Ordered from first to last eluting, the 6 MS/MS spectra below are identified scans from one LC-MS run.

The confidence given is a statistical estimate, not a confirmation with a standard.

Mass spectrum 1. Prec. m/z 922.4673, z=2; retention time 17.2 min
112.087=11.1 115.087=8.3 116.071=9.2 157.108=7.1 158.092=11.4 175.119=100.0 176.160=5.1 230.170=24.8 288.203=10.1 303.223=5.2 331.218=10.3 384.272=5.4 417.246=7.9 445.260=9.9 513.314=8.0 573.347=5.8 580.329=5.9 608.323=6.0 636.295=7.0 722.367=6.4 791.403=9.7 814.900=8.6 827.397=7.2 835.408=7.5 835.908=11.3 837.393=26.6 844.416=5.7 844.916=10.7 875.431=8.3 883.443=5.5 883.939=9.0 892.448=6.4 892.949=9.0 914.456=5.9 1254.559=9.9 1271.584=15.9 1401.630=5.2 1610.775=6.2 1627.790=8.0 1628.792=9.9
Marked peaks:
mz,ion
112.09,R-NH3 immonium
157.11,y1-H2O
158.09,y1-NH3
175.12,y1
230.17,intact tag
303.22,a1
331.22,b1
445.26,b2
573.35,y4
580.33,a3
608.32,b3
636.30,b8++
722.37,b4
835.41,b11++
835.91,b11++ isotope
837.39,b5
1254.56,b8-NH3
1271.58,b8
Possible peptides:
1. (tmt)-TNYNDRYDEIRR - 99%
Calculated monoisotopic mass: 1842.9176 Da | Matched intensity: 63% | Cleavages seen: 7 of 11 | Protein's organism: Homo sapiens | Neutral mass: 1842.920 Da

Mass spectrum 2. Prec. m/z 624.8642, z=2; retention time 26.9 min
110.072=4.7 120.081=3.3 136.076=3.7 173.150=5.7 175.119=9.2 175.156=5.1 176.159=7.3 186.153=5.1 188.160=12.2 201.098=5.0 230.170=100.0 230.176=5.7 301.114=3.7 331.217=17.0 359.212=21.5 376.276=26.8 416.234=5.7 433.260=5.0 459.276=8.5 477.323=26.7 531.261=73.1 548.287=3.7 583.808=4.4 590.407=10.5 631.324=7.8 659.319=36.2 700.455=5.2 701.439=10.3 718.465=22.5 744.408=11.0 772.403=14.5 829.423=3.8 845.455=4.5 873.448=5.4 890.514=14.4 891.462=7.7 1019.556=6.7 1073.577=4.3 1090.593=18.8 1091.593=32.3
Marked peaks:
mz,ion
230.17,intact tag
301.11,int(GDQ)
331.22,a1
359.21,b1
376.28,y1
416.23,b2
477.32,y2
531.26,b3
590.41,y3
631.32,a4
659.32,b4
700.46,y4-H2O
701.44,y4-NH3
718.47,y4
744.41,a5
772.40,b5
845.46,a6
873.45,b6
890.51,y6
Possible peptides:
1. (tmt)-EGDQLTK(tmt) - 99%
Calculated monoisotopic mass: 1247.7127 Da | Matched intensity: 72% | Cleavages seen: 6 of 6 | Protein's organism: Homo sapiens | Neutral mass: 1247.714 Da

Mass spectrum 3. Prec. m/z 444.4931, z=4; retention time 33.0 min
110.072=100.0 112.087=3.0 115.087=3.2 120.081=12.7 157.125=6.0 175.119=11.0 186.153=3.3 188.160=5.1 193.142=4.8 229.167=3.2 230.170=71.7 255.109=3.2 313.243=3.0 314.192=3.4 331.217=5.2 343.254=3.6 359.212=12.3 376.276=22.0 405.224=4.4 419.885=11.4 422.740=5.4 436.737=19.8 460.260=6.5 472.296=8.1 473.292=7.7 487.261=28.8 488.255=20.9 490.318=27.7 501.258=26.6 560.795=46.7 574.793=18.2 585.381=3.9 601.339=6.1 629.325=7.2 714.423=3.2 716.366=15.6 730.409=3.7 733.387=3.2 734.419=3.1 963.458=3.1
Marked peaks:
mz,ion
110.07,H immonium
112.09,R-NH3 immonium
120.08,F immonium
230.17,intact tag
314.19,y3++
331.22,a1
359.21,b1
376.28,y1
436.74,b5++
460.26,a2
473.29,y2-NH3
488.26,b2
490.32,y2
501.26,b6++
574.79,b7++
601.34,b3
716.37,b4
Possible peptides:
1. (tmt)-EEIDREFHNK(tmt) - 99%
Calculated monoisotopic mass: 1773.9415 Da | Matched intensity: 68% | Cleavages seen: 9 of 9 | Protein's organism: Homo sapiens | Neutral mass: 1773.943 Da

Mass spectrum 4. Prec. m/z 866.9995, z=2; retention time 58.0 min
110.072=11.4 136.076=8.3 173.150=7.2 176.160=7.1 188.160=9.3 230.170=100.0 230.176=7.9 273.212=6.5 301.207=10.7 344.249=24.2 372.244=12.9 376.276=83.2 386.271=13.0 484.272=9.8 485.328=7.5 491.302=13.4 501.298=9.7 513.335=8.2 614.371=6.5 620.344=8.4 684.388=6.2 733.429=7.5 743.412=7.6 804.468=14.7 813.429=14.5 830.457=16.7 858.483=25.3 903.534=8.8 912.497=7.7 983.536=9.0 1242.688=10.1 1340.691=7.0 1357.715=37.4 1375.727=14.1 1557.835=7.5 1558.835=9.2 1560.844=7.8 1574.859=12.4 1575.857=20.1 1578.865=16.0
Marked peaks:
mz,ion
230.17,intact tag
376.28,y1
386.27,b1
484.27,b2-NH3
491.30,y2
501.30,b2
620.34,y3
684.39,b4-NH3
733.43,y4
804.47,y5
813.43,b5-NH3
830.46,b5
858.48,precursor-NH3++
903.53,y6
912.50,b6-NH3
983.54,b7-NH3
1242.69,b9
1340.69,b10-NH3
1357.72,b10
Possible peptides:
1. (tmt)-RDTVEVALEDK(tmt) - 99%
Calculated monoisotopic mass: 1731.9773 Da | Matched intensity: 64% | Cleavages seen: 8 of 10 | Protein's organism: Homo sapiens | Neutral mass: 1731.984 Da

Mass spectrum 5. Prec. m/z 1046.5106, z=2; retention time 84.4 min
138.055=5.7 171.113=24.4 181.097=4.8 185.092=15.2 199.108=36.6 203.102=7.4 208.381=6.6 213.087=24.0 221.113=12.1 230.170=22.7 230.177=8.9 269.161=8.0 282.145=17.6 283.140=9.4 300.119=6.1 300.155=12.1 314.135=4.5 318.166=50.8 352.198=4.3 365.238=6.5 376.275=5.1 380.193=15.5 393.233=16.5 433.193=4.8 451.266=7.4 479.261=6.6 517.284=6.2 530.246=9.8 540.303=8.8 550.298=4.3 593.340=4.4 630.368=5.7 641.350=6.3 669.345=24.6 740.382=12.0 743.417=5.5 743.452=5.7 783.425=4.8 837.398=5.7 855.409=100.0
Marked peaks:
mz,ion
171.11,int(VA)
181.10,int(PT-H2O)
185.09,int(SP)
199.11,int(PT)
203.10,y2-H2O
213.09,int(DP)
221.11,y2
230.17,intact tag
283.14,int(PGQ)
300.12,int(SPD)
300.16,y3-H2O
314.14,int(DPT)
318.17,y3
365.24,a1
380.19,int(PPGQ)
393.23,b1
433.19,y4
479.26,int(PPGQV)
530.25,y5
540.30,b2
550.30,int(PPGQVA)
641.35,a3
669.35,b3
740.38,b4
837.40,b5-H2O
855.41,b5
Possible peptides:
1. (tmt)-YFEADPPGQVAASPDPTT - 99%
Calculated monoisotopic mass: 2091.0000 Da | Matched intensity: 82% | Cleavages seen: 9 of 17 | Protein's organism: Homo sapiens | Neutral mass: 2091.007 Da

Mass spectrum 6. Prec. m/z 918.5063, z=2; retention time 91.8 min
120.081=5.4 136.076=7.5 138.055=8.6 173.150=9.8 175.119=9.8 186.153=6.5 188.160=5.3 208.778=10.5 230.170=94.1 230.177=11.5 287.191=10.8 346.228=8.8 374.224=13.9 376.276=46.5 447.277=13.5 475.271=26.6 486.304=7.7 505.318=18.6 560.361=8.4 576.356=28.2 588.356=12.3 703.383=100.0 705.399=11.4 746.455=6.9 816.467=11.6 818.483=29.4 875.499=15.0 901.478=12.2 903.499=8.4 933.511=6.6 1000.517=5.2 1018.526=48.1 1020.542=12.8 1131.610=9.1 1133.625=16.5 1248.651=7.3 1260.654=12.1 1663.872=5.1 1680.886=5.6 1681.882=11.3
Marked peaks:
mz,ion
230.17,intact tag
287.19,b1
346.23,a2
374.22,b2
376.28,y1
447.28,a3
475.27,b3
505.32,y2
560.36,a4
576.36,y3
588.36,b4
703.38,b5
705.40,y4
816.47,b6
818.48,y5
875.50,a7
903.50,b7
933.51,y6
1000.52,b8-H2O
1018.53,b8
1020.54,y7
1131.61,b9
1133.63,y8
1248.65,y9
1260.65,b10
Possible peptides:
1. (tmt)-GSTLDLSDLEAEK(tmt) - 99%
Calculated monoisotopic mass: 1834.9930 Da | Matched intensity: 82% | Cleavages seen: 12 of 12 | Protein's organism: Homo sapiens | Neutral mass: 1834.998 Da

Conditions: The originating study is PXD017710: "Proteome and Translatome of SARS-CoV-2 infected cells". The sample was sourced from Homo sapiens. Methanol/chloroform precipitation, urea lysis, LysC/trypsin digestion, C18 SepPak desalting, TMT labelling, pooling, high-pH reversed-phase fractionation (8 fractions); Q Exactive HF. The sample: run type: fraction series; material: cells; fraction: 2. The proteins had been digested by trypsin. The mass spectrometer used was Q Exactive HF, with HCD as the fragmentation method.